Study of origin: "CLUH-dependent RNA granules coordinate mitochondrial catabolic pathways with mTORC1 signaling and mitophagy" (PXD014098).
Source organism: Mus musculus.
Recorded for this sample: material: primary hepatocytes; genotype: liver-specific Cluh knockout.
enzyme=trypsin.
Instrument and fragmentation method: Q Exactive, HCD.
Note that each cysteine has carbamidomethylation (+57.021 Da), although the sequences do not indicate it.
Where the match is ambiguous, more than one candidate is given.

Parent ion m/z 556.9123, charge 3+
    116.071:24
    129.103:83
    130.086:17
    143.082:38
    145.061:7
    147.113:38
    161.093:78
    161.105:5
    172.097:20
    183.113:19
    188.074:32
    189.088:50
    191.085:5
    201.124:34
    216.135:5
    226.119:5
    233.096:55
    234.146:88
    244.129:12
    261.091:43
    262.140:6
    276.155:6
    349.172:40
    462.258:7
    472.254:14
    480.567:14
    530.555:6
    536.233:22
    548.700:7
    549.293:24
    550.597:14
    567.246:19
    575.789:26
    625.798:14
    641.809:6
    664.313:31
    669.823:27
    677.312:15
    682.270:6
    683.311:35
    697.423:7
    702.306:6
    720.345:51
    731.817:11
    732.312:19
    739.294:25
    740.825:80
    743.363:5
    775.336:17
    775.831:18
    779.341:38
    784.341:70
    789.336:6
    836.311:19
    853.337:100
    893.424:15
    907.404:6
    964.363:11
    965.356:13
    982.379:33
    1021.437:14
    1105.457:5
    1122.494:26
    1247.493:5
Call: TSDDKTNQDDSLDSK - secure, 99%
Monoisotopic mass: 1667.7122 Da
Mass error: +1.7 ppm
Share of listed intensity explained: 56%
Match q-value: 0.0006
Protein match: Protein sel-1 homolog 1 (Sel1l, Q9Z2G6)
Organism: Mus musculus
Measured neutral mass: 1667.715 Da
Cleavage: one end was not made by the enzyme
Peak labels:
    116.071:24 [n/a]
    129.103:83 [y1-H2O]
    130.086:17 [y1-NH3]
    143.082:38 [n/a]
    145.061:7 [n/a]
    147.113:38 [y1]
    161.093:78 [a2]
    161.105:5 [n/a]
    172.097:20 [n/a]
    183.113:19 [SL-H2O internal]
    188.074:32 [n/a]
    189.088:50 [b2]
    191.085:5 [n/a]
    201.124:34 [SL internal]
    216.135:5 [y2-H2O]
    226.119:5 [n/a]
    233.096:55 [n/a]
    234.146:88 [y2]
    244.129:12 [DK internal]
    261.091:43 [n/a]
    262.140:6 [n/a]
    276.155:6 [n/a]
    349.172:40 [y3]
    462.258:7 [y4]
    472.254:14 [KTNQ internal]
    480.567:14 [n/a]
    530.555:6 [n/a]
    536.233:22 [n/a]
    548.700:7 [n/a]
    549.293:24 [y5]
    550.597:14 [n/a]
    567.246:19 [n/a]
    575.789:26 [n/a]
    625.798:14 [y11^2]
    641.809:6 [n/a]
    664.313:31 [y6]
    669.823:27 [n/a]
    677.312:15 [n/a]
    682.270:6 [n/a]
    683.311:35 [y12^2]
    697.423:7 [n/a]
    702.306:6 [n/a]
    720.345:51 [n/a]
    731.817:11 [y13-H2O^2]
    732.312:19 [y13-NH3^2]
    739.294:25 [n/a]
    740.825:80 [y13^2]
    743.363:5 [n/a]
    775.336:17 [y14-H2O^2]
    775.831:18 [y14-NH3^2]
    779.341:38 [y7]
    784.341:70 [y14^2]
    789.336:6 [n/a]
    836.311:19 [n/a]
    853.337:100 [n/a]
    893.424:15 [n/a]
    907.404:6 [y8]
    964.363:11 [n/a]
    965.356:13 [n/a]
    982.379:33 [n/a]
    1021.437:14 [y9]
    1105.457:5 [y10-NH3]
    1122.494:26 [y10]
    1247.493:5 [n/a]